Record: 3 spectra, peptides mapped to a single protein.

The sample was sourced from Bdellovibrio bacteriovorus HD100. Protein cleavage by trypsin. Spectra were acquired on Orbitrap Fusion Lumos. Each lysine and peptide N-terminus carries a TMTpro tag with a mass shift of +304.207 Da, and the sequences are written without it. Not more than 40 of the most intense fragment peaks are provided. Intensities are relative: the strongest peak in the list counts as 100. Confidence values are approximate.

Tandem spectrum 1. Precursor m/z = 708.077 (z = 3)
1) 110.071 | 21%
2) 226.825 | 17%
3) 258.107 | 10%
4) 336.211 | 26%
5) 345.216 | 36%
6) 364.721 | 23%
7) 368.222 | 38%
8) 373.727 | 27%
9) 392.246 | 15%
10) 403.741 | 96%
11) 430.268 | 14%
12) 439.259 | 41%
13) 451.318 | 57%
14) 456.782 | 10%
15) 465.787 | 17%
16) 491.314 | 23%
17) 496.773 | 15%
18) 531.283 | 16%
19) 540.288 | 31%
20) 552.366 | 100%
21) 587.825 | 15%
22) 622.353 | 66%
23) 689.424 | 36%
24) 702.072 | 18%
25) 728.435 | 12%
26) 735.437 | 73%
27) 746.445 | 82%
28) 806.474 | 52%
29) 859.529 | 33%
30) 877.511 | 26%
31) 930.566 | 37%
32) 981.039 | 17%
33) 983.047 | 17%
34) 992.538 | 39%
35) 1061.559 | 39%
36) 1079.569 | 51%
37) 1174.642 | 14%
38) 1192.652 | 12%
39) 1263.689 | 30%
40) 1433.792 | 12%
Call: SVMLAADSIALGHTK - 0.99
Fragment ions:
110.071: H immonium
258.107: int AAD
336.211: y3-18^2
345.216: y3^2
364.721: y4-18^2
373.727: y4^2
392.246: b1
430.268: y5^2
451.318: y1
456.782: y6-18^2
465.787: y6^2
491.314: b2
552.366: y2
622.353: b3
689.424: y3
702.072: parent-18^3
728.435: y4-18
735.437: b4
746.445: y4
806.474: b5
859.529: y5
877.511: b6
930.566: y6
992.538: b7
1061.559: b8-18
1079.569: b8
1174.642: b9-18
1192.652: b9
1263.689: b10
1433.792: b12

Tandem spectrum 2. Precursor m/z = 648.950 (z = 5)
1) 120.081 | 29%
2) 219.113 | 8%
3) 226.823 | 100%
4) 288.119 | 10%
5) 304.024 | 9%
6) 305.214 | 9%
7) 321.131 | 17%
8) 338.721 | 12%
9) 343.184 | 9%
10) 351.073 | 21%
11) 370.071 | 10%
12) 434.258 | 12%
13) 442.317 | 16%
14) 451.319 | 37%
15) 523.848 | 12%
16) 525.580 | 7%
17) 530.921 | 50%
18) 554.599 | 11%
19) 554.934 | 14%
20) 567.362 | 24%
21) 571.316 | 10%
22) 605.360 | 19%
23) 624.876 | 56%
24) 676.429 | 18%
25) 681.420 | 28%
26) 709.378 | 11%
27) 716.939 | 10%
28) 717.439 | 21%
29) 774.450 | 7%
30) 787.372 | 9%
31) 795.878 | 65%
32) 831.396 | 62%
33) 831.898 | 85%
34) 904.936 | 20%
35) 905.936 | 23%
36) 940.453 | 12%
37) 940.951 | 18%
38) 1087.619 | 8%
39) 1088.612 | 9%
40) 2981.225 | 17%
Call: EHNFTREEQDAFAIDSYKK - 0.99
Fragment ions:
120.081: F immonium
219.113: int AF
305.214: intact tag
343.184: b3^2
434.258: b1
442.317: y2^2
451.319: y1
523.848: y3^2
530.921: b10^3
554.599: b11^3
554.934: b11^3+i
567.362: y4^2
571.316: b2
624.876: y5^2
681.420: y6^2
716.939: y7^2
787.372: b10-17^2
795.878: b10^2
831.396: b11^2
831.898: b11^2+i
904.936: b12^2
940.453: b13^2
940.951: b13^2+i

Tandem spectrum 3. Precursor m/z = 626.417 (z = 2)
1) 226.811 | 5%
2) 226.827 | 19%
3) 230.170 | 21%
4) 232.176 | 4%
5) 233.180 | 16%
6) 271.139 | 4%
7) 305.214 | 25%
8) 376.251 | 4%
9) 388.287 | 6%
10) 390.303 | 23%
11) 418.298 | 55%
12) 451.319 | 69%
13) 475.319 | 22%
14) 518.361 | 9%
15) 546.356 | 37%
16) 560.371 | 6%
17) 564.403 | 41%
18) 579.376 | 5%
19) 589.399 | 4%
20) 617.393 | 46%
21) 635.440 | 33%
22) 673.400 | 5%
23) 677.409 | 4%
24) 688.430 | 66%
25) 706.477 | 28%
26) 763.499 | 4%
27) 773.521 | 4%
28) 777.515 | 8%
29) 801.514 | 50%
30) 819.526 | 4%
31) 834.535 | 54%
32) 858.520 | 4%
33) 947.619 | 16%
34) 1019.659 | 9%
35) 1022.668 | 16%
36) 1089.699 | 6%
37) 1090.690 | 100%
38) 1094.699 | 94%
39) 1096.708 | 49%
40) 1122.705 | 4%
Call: LGAAAIK - 0.99
Fragment ions:
271.139: int GAAA
305.214: intact tag
390.303: a1
418.298: b1
451.319: y1
475.319: b2
518.361: a3
546.356: b3
564.403: y2
589.399: a4
617.393: b4
635.440: y3
688.430: b5
706.477: y4
773.521: a6
777.515: y5
801.514: b6
834.535: y6

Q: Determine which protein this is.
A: Probable acetyl-CoA acetyltransferase (Bd2095, Q6MLB9).

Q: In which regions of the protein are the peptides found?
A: LGAAAIK (29-35), SVMLAADSIALGHTK (94-108), EHNFTREEQDAFAIDSYKK (167-185).

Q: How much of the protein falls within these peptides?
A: 41 of 391 amino acid residues (10%).